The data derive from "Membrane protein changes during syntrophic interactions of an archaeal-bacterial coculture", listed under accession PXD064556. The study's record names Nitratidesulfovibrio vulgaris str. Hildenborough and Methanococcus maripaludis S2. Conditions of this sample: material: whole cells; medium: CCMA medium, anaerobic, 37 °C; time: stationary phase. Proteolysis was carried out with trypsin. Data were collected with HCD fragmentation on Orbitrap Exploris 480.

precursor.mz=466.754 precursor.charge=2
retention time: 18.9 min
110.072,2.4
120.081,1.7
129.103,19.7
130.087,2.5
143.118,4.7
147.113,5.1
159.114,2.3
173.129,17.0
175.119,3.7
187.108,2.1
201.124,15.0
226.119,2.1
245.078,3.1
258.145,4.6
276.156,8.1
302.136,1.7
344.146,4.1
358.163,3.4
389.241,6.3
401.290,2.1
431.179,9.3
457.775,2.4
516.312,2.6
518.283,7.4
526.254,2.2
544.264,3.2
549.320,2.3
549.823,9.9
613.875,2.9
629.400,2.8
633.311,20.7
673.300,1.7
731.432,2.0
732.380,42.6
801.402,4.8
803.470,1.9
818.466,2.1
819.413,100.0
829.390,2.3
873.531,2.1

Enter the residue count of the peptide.
8 residues.

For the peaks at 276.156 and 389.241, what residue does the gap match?
Between the peaks lies a gap of 113.085, matching leucine or isoleucine (L/I), for which the residue mass is 113.084.

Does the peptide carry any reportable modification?
No modification to report.

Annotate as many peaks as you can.
y1 147.11 | y2 276.16 | y3 389.24 | y4 518.28 | y5 633.31 | y6 732.38 | y7 819.41 | b2 201.12 | b5 544.26 | y1-H2O 129.10 | y1-NH3 130.09 | y2-H2O 258.15 | y7-H2O 801.40 | b5-H2O 526.25 | a2 173.13 | int(SV-CO) 159.11 | int(SV) 187.11 | int(DE) 245.08 | int(SVD) 302.14 | int(VDE) 344.15 | int(DEI) 358.16 | int(SVDE) 431.18

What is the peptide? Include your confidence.
1) ISVDEIEK - 99%

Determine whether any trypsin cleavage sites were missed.
None present.

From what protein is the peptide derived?
Proteasome subunit alpha (psmA, Q6M0L9, Methanococcus maripaludis), residues 226 to 233.

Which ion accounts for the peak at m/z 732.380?
The ion at m/z 732.380 is y6, corresponding to the last 6 residues (VDEIEK), charge 1+.